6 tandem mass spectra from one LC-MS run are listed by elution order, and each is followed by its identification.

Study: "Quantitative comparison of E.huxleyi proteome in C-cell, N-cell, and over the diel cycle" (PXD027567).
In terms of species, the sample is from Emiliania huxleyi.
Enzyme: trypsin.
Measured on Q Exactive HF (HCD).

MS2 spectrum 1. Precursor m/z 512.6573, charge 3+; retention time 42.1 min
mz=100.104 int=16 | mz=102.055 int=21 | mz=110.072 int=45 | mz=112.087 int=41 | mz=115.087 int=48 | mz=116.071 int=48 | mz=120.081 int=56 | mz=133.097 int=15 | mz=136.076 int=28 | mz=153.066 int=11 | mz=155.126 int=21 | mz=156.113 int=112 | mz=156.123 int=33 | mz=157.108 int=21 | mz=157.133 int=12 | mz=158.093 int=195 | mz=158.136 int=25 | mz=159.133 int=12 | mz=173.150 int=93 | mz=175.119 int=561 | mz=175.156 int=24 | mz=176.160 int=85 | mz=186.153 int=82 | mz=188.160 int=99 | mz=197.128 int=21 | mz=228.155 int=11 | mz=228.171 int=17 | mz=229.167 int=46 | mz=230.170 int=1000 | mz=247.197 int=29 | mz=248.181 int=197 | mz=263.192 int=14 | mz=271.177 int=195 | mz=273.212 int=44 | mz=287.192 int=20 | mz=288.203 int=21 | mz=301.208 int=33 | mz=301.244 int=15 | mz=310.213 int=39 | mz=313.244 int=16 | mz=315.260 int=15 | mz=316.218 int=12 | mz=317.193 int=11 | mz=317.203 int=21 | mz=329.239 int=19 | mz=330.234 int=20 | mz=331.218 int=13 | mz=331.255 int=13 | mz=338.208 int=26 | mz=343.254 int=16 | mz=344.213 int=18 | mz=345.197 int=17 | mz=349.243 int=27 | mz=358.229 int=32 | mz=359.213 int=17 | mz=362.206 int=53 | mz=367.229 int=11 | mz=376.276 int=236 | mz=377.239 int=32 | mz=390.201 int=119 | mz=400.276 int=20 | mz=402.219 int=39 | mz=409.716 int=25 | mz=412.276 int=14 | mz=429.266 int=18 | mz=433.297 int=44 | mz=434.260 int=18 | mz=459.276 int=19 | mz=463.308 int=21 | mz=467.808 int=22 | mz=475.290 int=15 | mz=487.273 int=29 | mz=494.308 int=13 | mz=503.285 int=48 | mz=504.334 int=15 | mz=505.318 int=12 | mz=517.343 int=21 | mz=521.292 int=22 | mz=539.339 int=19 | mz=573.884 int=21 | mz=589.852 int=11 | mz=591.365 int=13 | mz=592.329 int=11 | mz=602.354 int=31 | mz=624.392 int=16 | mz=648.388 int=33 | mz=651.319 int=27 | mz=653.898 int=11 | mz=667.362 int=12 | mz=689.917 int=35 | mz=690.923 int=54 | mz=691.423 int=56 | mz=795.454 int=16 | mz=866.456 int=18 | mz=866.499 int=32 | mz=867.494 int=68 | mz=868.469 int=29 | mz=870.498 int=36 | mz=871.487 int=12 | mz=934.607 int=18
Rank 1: [TMT6plex]-C[Carbamidomethyl]IVSNK[TMT6plex]K[TMT6plex], probability 0.90
Precursor error: +1.8 ppm
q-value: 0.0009
Matched peaks: 230.170 whole tag, 362.206 a1, 376.276 y1, 390.201 b1, 467.808 y4^2, 475.290 a2, 503.285 b2, 517.343 y5^2, 573.884 y6^2, 602.354 b3, 934.607 y4

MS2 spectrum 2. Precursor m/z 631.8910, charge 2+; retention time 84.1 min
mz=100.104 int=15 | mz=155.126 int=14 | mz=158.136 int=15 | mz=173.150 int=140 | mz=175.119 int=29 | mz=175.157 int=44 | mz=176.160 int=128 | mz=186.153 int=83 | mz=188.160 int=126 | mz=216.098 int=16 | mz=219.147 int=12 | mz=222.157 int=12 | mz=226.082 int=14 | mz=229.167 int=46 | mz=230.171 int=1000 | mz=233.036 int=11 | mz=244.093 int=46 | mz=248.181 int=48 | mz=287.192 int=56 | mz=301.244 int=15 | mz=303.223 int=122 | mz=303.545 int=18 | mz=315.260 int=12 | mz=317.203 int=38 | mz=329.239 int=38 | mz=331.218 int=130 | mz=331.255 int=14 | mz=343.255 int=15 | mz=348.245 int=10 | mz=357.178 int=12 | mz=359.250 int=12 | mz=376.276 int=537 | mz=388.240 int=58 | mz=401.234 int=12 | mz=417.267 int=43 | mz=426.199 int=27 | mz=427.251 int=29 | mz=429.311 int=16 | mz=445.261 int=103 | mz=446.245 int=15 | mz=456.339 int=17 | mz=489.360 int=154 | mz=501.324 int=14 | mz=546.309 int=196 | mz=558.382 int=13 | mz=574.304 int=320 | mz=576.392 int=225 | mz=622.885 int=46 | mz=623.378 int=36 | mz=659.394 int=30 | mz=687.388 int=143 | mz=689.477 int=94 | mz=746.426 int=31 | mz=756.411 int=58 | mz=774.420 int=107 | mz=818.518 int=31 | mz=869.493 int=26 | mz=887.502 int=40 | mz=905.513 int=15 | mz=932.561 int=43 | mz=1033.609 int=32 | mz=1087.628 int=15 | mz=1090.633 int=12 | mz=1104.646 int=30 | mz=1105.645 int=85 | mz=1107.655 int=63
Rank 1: [TMT6plex]-TNELSIK[TMT6plex], probability 0.99
Precursor error: +2.1 ppm
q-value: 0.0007
Organism: Emiliania huxleyi
Matched peaks: 216.098 int(NE-CO), 226.082 int(NE-H2O), 230.171 whole tag, 244.093 int(NE), 303.223 a1, 331.218 b1, 357.178 int(NEL), 359.250 y1-NH3, 376.276 y1, 417.267 a2, 427.251 b2-H2O, 445.261 b2, 489.360 y2, 546.309 a3, 558.382 y3-H2O, 574.304 b3, 576.392 y3, 622.885 parent-H2O^2, 623.378 parent-NH3^2, 659.394 a4, 687.388 b4, 689.477 y4, 746.426 a5, 756.411 b5-H2O, 774.420 b5, 818.518 y5, 869.493 b6-H2O, 887.502 b6, 932.561 y6

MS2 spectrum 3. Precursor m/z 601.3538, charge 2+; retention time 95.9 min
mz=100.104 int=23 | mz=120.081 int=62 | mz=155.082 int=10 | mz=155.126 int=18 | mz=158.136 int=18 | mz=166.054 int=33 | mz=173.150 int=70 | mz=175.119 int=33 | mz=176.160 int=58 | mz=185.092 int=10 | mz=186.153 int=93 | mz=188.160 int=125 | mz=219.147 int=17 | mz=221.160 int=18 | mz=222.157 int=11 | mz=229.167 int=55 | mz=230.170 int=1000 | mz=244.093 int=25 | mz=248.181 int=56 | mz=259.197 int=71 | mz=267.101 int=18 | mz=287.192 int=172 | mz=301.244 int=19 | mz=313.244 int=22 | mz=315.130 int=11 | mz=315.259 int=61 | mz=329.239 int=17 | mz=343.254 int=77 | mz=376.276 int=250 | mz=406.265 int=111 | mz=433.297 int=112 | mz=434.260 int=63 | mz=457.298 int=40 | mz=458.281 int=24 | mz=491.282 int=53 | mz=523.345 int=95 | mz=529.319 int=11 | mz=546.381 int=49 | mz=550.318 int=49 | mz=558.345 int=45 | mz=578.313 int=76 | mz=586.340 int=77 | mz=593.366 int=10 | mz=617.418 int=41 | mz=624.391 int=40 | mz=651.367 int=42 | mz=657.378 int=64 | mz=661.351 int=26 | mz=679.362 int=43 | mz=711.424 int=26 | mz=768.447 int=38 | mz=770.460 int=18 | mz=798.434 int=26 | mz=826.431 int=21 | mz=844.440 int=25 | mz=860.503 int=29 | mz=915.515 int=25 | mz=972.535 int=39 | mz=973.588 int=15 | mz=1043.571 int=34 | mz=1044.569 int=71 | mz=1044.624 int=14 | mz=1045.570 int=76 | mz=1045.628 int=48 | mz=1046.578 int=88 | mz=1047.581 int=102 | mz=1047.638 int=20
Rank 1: [TMT6plex]-GFGSTFK[TMT6plex], probability 0.99
Precursor error: +1.8 ppm
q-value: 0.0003
Organism: Emiliania huxleyi
Matched peaks: 120.081 imm. F, 230.170 whole tag, 259.197 a1, 287.192 b1, 376.276 y1, 406.265 a2, 434.260 b2, 491.282 b3, 523.345 y2, 550.318 a4, 578.313 b4, 624.391 y3, 651.367 a5, 661.351 b5-H2O, 679.362 b5, 711.424 y4, 768.447 y5, 798.434 a6, 826.431 b6, 915.515 y6

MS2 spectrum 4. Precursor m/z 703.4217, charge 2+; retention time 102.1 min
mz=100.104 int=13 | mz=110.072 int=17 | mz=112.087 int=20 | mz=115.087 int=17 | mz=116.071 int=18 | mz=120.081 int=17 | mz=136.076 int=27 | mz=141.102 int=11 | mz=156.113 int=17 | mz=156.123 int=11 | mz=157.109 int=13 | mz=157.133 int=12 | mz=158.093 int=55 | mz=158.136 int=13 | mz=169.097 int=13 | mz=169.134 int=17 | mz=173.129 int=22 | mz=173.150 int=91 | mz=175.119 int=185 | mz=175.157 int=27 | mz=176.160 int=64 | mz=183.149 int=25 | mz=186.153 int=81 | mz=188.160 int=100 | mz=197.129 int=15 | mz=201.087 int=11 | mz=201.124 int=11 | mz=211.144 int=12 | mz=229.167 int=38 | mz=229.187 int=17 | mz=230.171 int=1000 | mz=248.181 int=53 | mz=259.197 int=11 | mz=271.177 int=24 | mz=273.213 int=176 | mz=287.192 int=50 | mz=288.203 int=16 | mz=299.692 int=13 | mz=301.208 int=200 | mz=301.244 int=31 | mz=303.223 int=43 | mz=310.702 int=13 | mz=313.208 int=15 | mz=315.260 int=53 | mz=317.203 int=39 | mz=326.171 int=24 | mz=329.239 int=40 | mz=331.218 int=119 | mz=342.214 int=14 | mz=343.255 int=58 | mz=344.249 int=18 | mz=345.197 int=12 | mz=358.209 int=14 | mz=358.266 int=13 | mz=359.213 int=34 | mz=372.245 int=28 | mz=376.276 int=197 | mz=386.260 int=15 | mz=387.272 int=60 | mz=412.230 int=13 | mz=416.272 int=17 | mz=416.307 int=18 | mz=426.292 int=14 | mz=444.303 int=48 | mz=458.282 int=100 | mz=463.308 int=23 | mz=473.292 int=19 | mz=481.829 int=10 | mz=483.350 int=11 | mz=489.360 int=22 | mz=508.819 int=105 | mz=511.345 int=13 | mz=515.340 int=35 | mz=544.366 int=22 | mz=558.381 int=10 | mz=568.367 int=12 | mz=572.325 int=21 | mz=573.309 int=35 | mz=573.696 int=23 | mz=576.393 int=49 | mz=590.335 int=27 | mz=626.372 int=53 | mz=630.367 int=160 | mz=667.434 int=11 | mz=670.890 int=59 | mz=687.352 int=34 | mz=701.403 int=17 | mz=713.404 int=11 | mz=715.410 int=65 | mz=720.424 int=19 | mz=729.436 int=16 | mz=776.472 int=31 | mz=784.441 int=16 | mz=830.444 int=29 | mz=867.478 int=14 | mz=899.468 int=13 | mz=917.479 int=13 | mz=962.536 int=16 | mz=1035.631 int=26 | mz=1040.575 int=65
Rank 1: [TMT6plex]-TIADAESIK[TMT6plex], probability 0.99
Precursor error: +4.2 ppm
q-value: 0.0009
Matched peaks: 230.171 whole tag, 303.223 a1, 331.218 b1, 358.266 y1-H2O, 376.276 y1, 416.307 a2, 426.292 b2-H2O, 444.303 b2, 489.360 y2, 515.340 b3, 558.381 y3-H2O, 576.393 y3, 630.367 b4, 701.403 b5, 776.472 y5, 830.444 b6, 899.468 b7-H2O, 917.479 b7, 962.536 y7

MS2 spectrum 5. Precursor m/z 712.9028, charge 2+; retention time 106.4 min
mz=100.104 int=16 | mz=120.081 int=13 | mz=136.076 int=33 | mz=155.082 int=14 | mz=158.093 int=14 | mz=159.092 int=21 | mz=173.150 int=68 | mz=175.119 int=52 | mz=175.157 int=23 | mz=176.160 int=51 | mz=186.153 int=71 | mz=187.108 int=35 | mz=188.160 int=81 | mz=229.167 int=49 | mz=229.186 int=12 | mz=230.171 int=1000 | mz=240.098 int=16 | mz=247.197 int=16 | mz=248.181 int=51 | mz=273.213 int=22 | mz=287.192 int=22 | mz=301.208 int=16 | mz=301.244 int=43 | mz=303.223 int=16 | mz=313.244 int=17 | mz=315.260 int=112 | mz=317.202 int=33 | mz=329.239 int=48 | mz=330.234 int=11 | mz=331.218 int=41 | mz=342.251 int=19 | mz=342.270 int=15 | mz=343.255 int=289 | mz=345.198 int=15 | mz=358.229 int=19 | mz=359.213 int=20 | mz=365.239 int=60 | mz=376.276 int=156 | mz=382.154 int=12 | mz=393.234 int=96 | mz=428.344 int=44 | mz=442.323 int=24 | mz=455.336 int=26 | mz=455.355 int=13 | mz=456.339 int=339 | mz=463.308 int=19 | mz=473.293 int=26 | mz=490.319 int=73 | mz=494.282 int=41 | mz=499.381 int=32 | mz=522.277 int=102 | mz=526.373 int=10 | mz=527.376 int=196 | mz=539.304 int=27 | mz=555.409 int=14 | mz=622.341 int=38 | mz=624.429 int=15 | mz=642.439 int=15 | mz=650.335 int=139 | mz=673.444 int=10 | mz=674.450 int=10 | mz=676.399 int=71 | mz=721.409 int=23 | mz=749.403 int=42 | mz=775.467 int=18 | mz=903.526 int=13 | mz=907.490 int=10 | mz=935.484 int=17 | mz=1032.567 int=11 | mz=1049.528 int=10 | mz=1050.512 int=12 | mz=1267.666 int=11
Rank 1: [TMT6plex]-YEQVWNK[TMT6plex], probability 0.99
Precursor error: +3.2 ppm
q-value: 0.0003
Matched peaks: 136.076 imm. Y, 159.092 imm. W, 230.171 whole tag, 365.239 a1, 376.276 y1, 393.234 b1, 473.293 y2-NH3, 490.319 y2, 494.282 a2, 522.277 b2, 622.341 a3, 650.335 b3, 676.399 y3, 721.409 a4, 749.403 b4, 775.467 y4, 903.526 y5, 907.490 a5, 935.484 b5, 1032.567 y6, 1049.528 b6

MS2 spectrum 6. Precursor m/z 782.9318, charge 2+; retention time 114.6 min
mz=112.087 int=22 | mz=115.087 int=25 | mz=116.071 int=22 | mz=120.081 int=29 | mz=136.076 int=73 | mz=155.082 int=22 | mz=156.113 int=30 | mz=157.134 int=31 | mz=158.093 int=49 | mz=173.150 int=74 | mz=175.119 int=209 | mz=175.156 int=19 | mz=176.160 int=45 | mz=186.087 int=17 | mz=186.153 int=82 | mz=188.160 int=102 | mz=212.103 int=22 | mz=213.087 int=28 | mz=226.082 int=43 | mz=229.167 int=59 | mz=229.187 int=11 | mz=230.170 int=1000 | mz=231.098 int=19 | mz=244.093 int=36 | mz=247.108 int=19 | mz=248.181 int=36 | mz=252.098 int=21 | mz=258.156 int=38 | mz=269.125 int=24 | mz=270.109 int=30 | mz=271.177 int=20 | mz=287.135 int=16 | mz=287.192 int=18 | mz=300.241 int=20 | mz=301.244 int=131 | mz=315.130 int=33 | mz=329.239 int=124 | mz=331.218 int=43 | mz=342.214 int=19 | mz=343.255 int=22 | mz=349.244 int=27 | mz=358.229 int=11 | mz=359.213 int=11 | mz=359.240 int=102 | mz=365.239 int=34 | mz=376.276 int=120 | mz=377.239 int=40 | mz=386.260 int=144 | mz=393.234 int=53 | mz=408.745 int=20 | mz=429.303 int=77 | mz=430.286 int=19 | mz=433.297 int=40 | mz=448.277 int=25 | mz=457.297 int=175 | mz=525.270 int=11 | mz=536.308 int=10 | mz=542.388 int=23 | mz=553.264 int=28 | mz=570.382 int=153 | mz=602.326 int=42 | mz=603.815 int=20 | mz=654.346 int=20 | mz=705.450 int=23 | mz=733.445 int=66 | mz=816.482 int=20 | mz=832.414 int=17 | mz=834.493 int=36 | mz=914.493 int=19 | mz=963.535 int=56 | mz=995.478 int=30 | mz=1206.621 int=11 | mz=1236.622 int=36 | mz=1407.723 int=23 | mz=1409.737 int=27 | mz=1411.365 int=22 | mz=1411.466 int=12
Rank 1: [TMT6plex]-VGALYTENEAIR, probability 0.99
Precursor error: +2.0 ppm
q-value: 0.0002
Matched peaks: 112.087 imm. R-NH3, 136.076 imm. Y, 158.093 y1-NH3, 175.119 y1, 230.170 whole tag, 271.177 y2-NH3, 301.244 a1, 315.130 int(NEA), 329.239 b1, 342.214 y3-NH3, 359.240 y3, 386.260 b2, 429.303 a3, 457.297 b3, 542.388 a4, 570.382 b4, 602.326 y5, 705.450 a5, 733.445 b5, 816.482 b6-H2O, 832.414 y7, 834.493 b6, 963.535 b7, 995.478 y8, 1206.621 b9, 1236.622 y11